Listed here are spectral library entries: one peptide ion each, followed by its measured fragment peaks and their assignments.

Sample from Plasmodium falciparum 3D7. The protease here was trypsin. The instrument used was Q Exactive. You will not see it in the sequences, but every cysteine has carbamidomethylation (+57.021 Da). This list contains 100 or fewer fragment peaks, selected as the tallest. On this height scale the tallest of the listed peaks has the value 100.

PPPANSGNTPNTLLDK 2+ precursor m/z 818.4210
126.0527	4	?
129.1026	2	y1-H2O
130.0865	2	y1-NH3
147.1129	5	y1
226.1186	1	?
262.1400	7	y2
295.1417	1	int NTP-H2O
299.0629	1	?
313.1521	1	int NTP
356.0670	2	?
357.1799	1	?
375.2250	5	y3
477.2554	1	?
526.2449	1	?
574.7684	4	?
589.3589	2	y5
721.8644	3	?
737.3822	1	?
800.4532	6	y7
809.9117	2	precursor-NH3²⁺
836.3875	3	b9
1072.5477	2	y10
1441.7139	6	y14
1538.7755	81	y15
1635.8306	100	precursor
ID confidence: firm

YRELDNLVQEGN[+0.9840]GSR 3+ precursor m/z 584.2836
120.0808	4	?
126.0914	2	?
129.1023	26	?
130.0864	7	?
136.0763	21	immonium Y
147.1129	16	?
158.0923	4	y1-NH3
171.0771	3	?
173.1290	4	?
175.1193	9	y1
182.9397	3	?
184.1079	7	?
195.0771	3	?
197.1285	3	?
201.1244	4	?
212.1027	9	?
226.1185	4	?
228.1060	3	?
228.1338	5	int NL
233.0600	3	?
240.1349	5	?
241.0820	5	?
249.1592	4	?
250.1186	6	?
251.1028	40	?
257.8714	5	?
262.1402	16	?
274.1225	3	?
275.2088	6	?
279.0972	10	?
303.1474	5	b2-NH3
313.1501	7	?
313.5037	4	?
319.1713	79	y3
365.6602	24	y7-H2O²⁺
381.1744	11	?
388.1996	4	?
396.1884	9	b6²⁺
401.2292	2	?
430.2158	12	?
434.1978	8	y4
439.2378	1	?
444.2177	11	b7-NH3²⁺
452.7319	11	b7²⁺
478.2301	6	?
480.2602	5	?
491.2219	64	y5
508.2547	6	?
517.3122	10	?
602.2605	7	y6-H2O
620.2634	45	y6
677.3270	27	b5
679.3081	7	?
703.3947	7	?
731.2972	28	y7-NH3
748.3199	67	y7
749.3366	11	?
759.4482	9	?
774.3457	10	b6-NH3
791.3699	100	b6
800.4514	82	?
876.4540	59	a7
888.5009	16	?
904.4501	96	b7
1003.5275	27	b8
1107.3031	8	?
1166.5880	73	?
ID confidence: firm

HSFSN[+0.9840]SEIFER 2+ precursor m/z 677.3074
120.0812	3	immonium F
124.0873	1	?
129.1025	11	?
136.0758	3	?
138.0662	3	?
152.0818	3	?
158.0927	2	y1-NH3
158.6455	1	?
175.1191	16	y1
179.0935	5	?
180.0766	3	?
195.0882	2	?
197.1037	4	a2
207.0885	4	b2-H2O
207.1120	2	?
225.0983	62	b2
246.1277	3	?
282.2329	2	?
283.1443	2	?
304.1619	3	y2
324.1441	19	?
336.1441	5	?
354.1555	4	b3-H2O
355.4791	2	?
372.1656	4	b3
450.0728	2	?
462.9193	2	?
512.2506	3	?
564.3156	8	y4
659.7939	4	?
668.8006	4	precursor-NH3²⁺
780.3871	61	y6
895.4169	16	y7
982.4547	39	y8
1012.4386	5	?
1038.2968	4	?
1129.5076	36	y9
1216.5415	46	y10
1226.5110	6	?
1227.5358	7	?
1335.5925	100	?
1353.6055	65	precursor
ID confidence: firm